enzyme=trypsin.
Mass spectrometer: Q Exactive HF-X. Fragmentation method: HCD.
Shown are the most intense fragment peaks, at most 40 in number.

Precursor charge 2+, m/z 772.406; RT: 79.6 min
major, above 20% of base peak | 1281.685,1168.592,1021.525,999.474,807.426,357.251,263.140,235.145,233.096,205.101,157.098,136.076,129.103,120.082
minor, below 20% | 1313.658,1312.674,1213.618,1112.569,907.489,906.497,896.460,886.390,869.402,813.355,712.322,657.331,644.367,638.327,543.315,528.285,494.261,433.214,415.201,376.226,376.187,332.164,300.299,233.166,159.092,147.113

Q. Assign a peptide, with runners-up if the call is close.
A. VYLFDVYTGEPLK (very strong, 99%)

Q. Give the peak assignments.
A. 120.082 [Imm-F], 129.103 [y1-18], 136.076 [Imm-Y], 147.113 [y1], 235.145 [a2], 263.140 [b2], 357.251 [y3], 376.187 [internal LFD], 376.226 [b3], 543.315 [y5], 638.327 [b5], 644.367 [y6], 807.426 [y7], 906.497 [y8], 1021.525 [y9], 1168.592 [y10], 1281.685 [y11]
Looks chimeric with: TMVTIINDYFEAK, charge 2, m/z 772.89; its peaks: 233.096 [b2], 332.164 [b3], 433.214 [b4], 494.261 [y4], 657.331 [y5], 1112.569 [y9], 1213.618 [y10]